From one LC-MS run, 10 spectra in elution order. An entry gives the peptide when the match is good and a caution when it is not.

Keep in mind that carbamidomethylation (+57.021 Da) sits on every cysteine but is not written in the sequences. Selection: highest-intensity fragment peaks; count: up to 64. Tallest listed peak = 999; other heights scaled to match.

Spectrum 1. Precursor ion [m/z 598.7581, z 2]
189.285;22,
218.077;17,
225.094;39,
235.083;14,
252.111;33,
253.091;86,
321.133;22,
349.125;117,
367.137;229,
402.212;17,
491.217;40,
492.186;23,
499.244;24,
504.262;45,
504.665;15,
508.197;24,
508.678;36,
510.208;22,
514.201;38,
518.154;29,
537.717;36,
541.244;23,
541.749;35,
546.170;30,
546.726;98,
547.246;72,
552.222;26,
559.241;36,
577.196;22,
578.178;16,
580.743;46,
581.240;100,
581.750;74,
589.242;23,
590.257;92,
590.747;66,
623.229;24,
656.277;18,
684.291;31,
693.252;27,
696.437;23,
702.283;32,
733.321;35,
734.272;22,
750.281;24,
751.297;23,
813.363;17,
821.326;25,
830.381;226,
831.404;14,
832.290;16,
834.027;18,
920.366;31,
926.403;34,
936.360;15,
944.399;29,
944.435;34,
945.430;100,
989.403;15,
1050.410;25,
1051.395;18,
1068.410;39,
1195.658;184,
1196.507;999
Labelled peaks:
m/z 504.262: y4
m/z 733.321: y6 +NN(+0.98)
m/z 830.381: y7 +P
m/z 944.435: y8 +N
m/z 541.244: y9++ +H
m/z 253.091: b2 +DH
m/z 367.137: b3 +N
m/z 693.252: b6 +PNN(+0.98)
m/z 750.281: b7 +G
m/z 936.360: b8 +W
m/z 1050.410: b9 +N
m/z 813.363: y7-NH3
m/z 235.083: b2-H2O
m/z 349.125: b3-H2O
m/z 225.094: a2
m/z 1196.507: parent
Putative peptide: DHNPNN(+0.98)GWNK
Reliability: probable, 95%

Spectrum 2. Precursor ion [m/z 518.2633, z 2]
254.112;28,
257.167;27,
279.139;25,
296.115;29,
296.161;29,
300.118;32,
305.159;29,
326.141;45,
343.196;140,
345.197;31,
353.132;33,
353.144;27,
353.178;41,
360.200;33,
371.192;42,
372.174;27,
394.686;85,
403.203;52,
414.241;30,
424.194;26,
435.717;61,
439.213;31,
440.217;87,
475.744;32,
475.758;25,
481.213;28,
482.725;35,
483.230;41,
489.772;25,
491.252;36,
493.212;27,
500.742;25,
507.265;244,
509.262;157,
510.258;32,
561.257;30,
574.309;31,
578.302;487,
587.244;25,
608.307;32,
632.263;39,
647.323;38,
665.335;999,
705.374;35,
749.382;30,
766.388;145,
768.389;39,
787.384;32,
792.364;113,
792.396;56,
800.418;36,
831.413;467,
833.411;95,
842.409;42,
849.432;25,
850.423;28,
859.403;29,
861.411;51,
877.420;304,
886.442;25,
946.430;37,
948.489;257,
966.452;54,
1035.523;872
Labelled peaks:
m/z 360.200: y3 +NAR
m/z 507.265: y4 +F
m/z 578.302: y5 +A
m/z 665.335: y6 +S
m/z 766.388: y7 +T
m/z 849.432: y8 +T(-18.01)
m/z 948.489: y9 +V
m/z 371.192: b4
m/z 861.411: b9
m/z 647.323: y6-H2O
m/z 831.413: y8-H2O
m/z 353.178: b4-H2O
m/z 440.217: b5-H2O
m/z 343.196: a4
m/z 833.411: a9
m/z 509.262: parent-H2O++
m/z 1035.523: parent
Putative peptide: SVT(-18.01)TSAFNAR
Reliability: probable, 85%
Close rivals: S(-18.01)VTTSAFNAR (unlikely, 5%)
The site of the modification is ambiguous.

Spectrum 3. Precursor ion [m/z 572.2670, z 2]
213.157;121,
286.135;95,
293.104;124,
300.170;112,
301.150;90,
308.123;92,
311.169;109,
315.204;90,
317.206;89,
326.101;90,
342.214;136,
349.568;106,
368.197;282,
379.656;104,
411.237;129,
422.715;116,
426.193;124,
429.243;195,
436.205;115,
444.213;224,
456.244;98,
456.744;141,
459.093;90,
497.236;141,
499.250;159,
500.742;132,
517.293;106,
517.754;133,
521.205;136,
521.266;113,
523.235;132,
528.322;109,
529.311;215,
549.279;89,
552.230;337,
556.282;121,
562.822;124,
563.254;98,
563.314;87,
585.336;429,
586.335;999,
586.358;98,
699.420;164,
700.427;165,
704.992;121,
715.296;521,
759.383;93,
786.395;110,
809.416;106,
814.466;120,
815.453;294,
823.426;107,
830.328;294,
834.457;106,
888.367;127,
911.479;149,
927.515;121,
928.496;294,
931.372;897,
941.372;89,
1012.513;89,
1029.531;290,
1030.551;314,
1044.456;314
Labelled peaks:
m/z 715.296: y6
m/z 830.328: y7 +D
m/z 931.372: y8 +T
m/z 1044.456: y9 +L
m/z 213.157: b2 +VL
m/z 429.243: b4 +TD
m/z 563.254: parent-H2O++
Putative peptide: VLTDSDLDQ(+0.98)H
Reliability: unlikely, 35%

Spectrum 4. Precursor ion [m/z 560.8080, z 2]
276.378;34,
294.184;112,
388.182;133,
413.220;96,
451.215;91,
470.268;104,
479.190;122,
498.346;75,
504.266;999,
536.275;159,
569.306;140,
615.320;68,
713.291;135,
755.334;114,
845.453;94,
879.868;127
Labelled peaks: no assignments
Putative peptide: unassigned

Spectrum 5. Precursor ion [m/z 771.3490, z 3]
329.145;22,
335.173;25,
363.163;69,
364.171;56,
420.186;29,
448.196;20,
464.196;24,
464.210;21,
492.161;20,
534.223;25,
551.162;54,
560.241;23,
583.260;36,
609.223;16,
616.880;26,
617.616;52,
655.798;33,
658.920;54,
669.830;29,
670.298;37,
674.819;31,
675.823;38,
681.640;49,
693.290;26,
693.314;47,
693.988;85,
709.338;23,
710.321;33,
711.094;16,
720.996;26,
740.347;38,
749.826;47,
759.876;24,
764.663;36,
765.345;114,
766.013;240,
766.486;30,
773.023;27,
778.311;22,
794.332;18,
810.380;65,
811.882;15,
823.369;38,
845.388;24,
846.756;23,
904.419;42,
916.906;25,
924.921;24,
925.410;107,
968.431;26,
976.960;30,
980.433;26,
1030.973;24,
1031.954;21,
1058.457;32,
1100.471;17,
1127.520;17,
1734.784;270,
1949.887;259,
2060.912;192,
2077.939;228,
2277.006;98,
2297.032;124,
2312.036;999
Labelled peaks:
m/z 709.338: y11++
m/z 810.380: y13++ +TT
m/z 1734.784: y14 +N(+0.98)
m/z 924.921: y15++ +N
m/z 1949.887: y16 +T
m/z 2077.939: y17 +Q
m/z 693.314: y17+++
m/z 363.163: b3 +YAQ
m/z 464.210: b4 +T
m/z 693.290: b6 +NN(+0.98)
m/z 794.332: b7 +T
m/z 583.260: y4-NH3
m/z 2060.912: y17-NH3
m/z 1030.973: y17-NH3++
m/z 560.241: b5-H2O
m/z 335.173: a3
m/z 765.345: parent-H2O+++
m/z 2312.036: parent
Putative peptide: YAQTNN(+0.98)TTAANNQYRDYFR
Reliability: likely, 80%
Close rivals: YAQTN(+0.98)NTTAANNQYRDYFR (unlikely, 10%)
The site of the modification is ambiguous.

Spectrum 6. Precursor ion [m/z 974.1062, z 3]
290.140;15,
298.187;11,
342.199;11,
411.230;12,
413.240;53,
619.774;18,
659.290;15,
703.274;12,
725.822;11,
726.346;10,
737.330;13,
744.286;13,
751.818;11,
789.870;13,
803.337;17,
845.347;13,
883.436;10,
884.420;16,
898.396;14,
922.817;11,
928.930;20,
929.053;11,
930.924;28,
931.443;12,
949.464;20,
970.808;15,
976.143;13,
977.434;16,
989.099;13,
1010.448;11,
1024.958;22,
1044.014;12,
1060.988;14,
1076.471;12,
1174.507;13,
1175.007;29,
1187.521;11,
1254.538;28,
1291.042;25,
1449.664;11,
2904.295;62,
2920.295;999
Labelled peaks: no assignments
Putative peptide: not identified

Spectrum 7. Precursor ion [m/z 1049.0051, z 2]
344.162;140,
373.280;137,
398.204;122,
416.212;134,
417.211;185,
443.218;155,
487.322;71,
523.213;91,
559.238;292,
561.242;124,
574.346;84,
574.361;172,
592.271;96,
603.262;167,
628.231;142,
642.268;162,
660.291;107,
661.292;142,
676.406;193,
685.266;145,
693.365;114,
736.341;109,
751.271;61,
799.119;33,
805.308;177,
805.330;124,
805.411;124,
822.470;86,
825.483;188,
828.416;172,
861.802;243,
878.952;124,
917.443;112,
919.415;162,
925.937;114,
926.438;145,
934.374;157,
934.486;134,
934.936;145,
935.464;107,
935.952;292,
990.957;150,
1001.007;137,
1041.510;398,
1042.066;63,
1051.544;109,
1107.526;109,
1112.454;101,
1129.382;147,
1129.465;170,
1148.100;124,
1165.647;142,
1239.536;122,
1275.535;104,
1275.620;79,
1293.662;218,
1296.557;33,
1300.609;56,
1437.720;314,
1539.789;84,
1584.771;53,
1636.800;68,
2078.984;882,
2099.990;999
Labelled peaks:
m/z 373.280: y3 +LIK
m/z 487.322: y4 +N
m/z 574.361: y5 +S
m/z 822.470: y7 +FT
m/z 1293.662: y11
m/z 1437.720: y13 +GS
m/z 934.936: y17++
m/z 559.238: b5
m/z 660.291: b6 +T
m/z 1275.535: b12
m/z 934.486: y8-NH3
m/z 1636.800: y15-NH3
m/z 925.937: y17-H2O++
m/z 926.438: y17-NH3++
m/z 642.268: b6-H2O
m/z 1129.465: b11-NH3
m/z 416.212: internal TSNL
Putative peptide: LN(+0.98)NTDTGSENVEFTSNLIK
Reliability: possible, 50%
Close rivals: LNN(+0.98)TDTGSENVEFTSNLIK (unlikely, 35%)
The site of the modification is ambiguous.

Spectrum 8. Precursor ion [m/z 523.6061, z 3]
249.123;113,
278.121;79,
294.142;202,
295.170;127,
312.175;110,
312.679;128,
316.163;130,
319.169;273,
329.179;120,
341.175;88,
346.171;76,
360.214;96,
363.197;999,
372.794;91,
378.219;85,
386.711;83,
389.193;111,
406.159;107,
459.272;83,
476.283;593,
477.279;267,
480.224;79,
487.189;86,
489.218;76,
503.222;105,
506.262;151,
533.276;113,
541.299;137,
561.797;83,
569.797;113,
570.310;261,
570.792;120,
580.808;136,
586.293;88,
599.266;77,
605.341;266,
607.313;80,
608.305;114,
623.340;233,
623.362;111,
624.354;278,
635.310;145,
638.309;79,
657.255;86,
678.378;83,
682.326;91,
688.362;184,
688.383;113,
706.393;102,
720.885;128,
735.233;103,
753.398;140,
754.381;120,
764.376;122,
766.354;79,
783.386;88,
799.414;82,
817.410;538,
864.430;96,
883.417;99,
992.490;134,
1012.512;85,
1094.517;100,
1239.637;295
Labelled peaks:
m/z 363.197: y3 +TSR
m/z 476.283: y4 +L
m/z 312.175: y5++ +F
m/z 569.797: y9++
m/z 1239.637: y10 +T
m/z 817.410: b7
m/z 346.171: y3-NH3
m/z 605.341: y5-H2O
m/z 992.490: y8-H2O
m/z 541.299: b5-H2O
m/z 688.362: b6-H2O
Putative peptide: ETVTKFE(-18.01)EFLTSR
Reliability: possible, 40%
Close rivals: ETVTKFEE(-18.01)FLTSR (unlikely, 35%)
The site of the modification is ambiguous.

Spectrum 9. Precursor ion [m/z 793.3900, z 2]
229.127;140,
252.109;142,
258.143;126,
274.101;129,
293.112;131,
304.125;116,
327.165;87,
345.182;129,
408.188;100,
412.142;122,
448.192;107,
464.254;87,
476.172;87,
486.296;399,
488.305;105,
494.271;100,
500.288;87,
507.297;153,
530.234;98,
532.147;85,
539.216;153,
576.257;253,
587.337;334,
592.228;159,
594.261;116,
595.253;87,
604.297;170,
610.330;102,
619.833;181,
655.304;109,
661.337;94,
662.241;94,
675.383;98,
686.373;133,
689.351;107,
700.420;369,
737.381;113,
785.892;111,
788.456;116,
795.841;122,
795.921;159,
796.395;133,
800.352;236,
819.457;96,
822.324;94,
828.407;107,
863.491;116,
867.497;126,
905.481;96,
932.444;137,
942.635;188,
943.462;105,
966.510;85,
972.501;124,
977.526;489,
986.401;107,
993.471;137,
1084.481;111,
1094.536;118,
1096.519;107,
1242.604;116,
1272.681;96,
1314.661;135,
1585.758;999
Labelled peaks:
m/z 576.257: y5
m/z 689.351: y6 +L
m/z 1094.536: y9 +YEI
m/z 345.182: b4
m/z 655.304: b6 +FY
m/z 258.143: y2-NH3
m/z 327.165: b4-H2O
Putative peptide: ATTAFYEILN(+0.98)GEQK
Reliability: possible, 50%
Close rivals: ATTAFYEILNGEQ(+0.98)K (unlikely, 5%)
The site of the modification is ambiguous.

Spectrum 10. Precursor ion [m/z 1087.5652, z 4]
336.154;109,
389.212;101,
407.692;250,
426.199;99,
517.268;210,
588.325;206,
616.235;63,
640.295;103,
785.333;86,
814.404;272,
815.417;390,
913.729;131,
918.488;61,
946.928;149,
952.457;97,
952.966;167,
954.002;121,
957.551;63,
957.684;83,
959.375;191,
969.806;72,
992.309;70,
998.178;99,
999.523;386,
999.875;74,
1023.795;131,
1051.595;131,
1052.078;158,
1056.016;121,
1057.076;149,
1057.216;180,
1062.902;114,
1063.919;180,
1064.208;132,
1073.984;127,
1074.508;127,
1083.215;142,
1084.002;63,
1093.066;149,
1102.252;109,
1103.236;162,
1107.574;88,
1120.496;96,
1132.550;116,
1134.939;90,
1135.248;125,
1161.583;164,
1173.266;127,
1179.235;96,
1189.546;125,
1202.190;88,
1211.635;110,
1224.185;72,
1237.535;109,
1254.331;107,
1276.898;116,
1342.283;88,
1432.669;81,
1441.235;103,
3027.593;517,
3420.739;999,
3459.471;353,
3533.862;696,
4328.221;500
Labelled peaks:
m/z 389.212: y3 +VDR
m/z 517.268: y4 +Q
m/z 814.404: y7 +PEA
m/z 1161.583: y10 +YAL
m/z 1051.595: b19++
m/z 3027.593: b27
m/z 1441.235: b26-NH3++
Putative peptide: QVTIGDSTFKLDRPFLVLATQNPVEQEGTYALPEAQVDR isolated at M+1
Reliability: possible, 45%
Close rivals: Q(+0.98)VTIGDSTFKLDRPFLVLATQNPVEQEGTYALPEAQVDR (unlikely, 5%)
The 1 Da shift has two readings: isotope or deamidation.

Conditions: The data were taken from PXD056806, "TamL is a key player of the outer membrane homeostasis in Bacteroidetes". The sample under study is from Flavobacterium johnsoniae. Sample conditions: medium: CYE medium. Protease used: trypsin. Measured on timsTOF Pro.